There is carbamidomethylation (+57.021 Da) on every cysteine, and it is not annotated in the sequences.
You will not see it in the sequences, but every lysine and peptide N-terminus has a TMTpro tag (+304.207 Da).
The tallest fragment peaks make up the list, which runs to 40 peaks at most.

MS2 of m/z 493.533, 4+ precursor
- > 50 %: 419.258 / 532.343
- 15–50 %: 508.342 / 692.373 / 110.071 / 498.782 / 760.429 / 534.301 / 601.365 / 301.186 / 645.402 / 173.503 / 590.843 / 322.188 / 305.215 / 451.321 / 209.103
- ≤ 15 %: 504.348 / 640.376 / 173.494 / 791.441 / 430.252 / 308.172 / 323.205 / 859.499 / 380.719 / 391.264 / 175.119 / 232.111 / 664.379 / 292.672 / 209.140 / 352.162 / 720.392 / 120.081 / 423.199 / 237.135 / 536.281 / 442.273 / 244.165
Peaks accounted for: 110.071 [immonium H], 209.103 [internal AH], 209.140 [internal HV-CO], 237.135 [internal HV], 305.215 [whole tag], 308.172 [internal AHV], 322.188 [internal LAH], 323.205 [y3 2+], 352.162 [internal HVD], 380.719 [y4 2+], 391.264 [a1], 419.258 [b1], 423.199 [internal AHVD], 430.252 [y5 2+], 451.321 [y1], 498.782 [y6 2+], 504.348 [a2], 508.342 [y2], 532.343 [b2], 534.301 [y7 2+], 590.843 [y8 2+], 640.376 [y9 2+], 645.402 [y3], 664.379 [a3], 692.373 [b3], 720.392 [y10 2+], 760.429 [y4], 791.441 [b4], 859.499 [y5]
ID: NICVLAHVDHGK [secure, 99%]
Modifications: only the fixed ones | Elemental formula: C74[13C]14H145N21[15N]4O23S | Monoisotopic mass: 1970.1017 Da | Intensity explained: 82% | Taxon: Mus musculus | Stretches of unproven order: none

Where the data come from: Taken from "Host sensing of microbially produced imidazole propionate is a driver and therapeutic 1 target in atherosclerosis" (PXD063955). Sampled organism(s): Mus musculus. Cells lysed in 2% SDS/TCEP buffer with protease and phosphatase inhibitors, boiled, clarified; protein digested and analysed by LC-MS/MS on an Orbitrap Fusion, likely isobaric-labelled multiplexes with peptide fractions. The enzyme used for digestion was trypsin. Instrument used: Orbitrap Fusion. Fragmentation used: HCD.